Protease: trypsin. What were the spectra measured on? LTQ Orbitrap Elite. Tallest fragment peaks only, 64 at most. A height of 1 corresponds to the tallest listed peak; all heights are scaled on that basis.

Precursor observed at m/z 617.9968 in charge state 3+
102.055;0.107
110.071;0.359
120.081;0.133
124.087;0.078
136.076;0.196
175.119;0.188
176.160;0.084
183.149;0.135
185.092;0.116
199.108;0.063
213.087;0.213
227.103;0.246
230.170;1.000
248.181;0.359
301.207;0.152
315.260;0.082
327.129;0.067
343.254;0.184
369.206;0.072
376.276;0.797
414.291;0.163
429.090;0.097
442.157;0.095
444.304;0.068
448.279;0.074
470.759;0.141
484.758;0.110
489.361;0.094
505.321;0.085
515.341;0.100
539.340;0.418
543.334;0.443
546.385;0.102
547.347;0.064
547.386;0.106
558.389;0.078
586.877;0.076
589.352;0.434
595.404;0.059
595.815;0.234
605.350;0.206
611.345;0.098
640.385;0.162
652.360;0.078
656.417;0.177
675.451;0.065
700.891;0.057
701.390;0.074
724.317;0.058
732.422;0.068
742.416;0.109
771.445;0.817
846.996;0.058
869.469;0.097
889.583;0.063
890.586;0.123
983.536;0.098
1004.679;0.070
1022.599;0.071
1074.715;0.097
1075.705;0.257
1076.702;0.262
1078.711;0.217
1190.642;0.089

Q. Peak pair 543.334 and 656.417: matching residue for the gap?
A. The gap amounts to 113.083; the matching residue is leucine or isoleucine (L/I) at residue mass 113.084.

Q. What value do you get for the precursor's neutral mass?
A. Using (m/z − 1.00728) × 3, the mass is 1850.969 Da.

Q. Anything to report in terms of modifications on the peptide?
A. Yes, it bears a TMT 6/10/11-plex tag on the N-terminus and a TMT 6/10/11-plex tag on K12.

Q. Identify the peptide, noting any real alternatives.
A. [TMT6plex]-ALELDPDNDTYK[TMT6plex]
Confidence in the match: very strong, 99%

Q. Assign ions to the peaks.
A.
102.055 imm. E
136.076 imm. Y
230.170 tag ion
301.207 b(1)
327.129 int. PDN
369.206 y(4)-18^2
376.276 y(1)
414.291 b(2)
442.157 int. DPDN
515.341 a(3)
539.340 y(2)
543.334 b(3)
640.385 y(3)
656.417 b(4)
771.445 b(5)

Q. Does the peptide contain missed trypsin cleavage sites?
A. Missed cleavages: none.

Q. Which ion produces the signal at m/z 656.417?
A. Identity of m/z 656.417: b(4) - the first 4 residues (ALEL), charge 1+.

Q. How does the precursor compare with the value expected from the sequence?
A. The theoretical m/z is 617.9962, which gives an error of +1.0 ppm.